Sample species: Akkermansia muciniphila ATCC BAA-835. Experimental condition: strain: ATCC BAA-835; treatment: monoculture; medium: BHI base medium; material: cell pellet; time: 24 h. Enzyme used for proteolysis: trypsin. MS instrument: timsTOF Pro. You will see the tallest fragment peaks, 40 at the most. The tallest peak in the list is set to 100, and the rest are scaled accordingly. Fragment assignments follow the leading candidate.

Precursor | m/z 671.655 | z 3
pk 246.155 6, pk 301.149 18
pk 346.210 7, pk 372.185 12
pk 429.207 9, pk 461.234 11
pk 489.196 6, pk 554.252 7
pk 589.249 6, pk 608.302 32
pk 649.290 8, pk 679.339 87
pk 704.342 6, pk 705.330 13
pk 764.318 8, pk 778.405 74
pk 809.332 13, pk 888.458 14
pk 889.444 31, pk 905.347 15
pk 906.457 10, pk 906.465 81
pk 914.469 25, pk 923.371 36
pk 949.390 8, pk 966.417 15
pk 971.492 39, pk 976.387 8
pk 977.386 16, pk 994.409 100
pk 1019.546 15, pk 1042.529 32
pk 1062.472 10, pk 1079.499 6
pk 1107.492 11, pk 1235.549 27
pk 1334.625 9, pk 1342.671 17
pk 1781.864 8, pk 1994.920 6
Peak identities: 301.149 (internal KDG); 346.210 (y3); 461.234 (y4); 489.196 (b9-NH3 2+); 554.252 (b10 2+); 589.249 (b5); 608.302 (y5); 679.339 (y6); 704.342 (y13-NH3 2+); 778.405 (y7); 809.332 (b7); 888.458 (y8-H2O); 889.444 (y8-NH3); 906.465 (y8); 923.371 (b8); 966.417 (a9); 977.386 (b9-NH3); 994.409 (b9); 1019.546 (y9); 1079.499 (a10); 1107.492 (b10); 1235.549 (b11); 1334.625 (b12)
Peptide: TEDKDGYNAIQVAFDAQK, very strong
Modifications: none
Formula: C87H133N23O32
Theoretical neutral mass: 2011.9487 Da
Species: Akkermansia muciniphila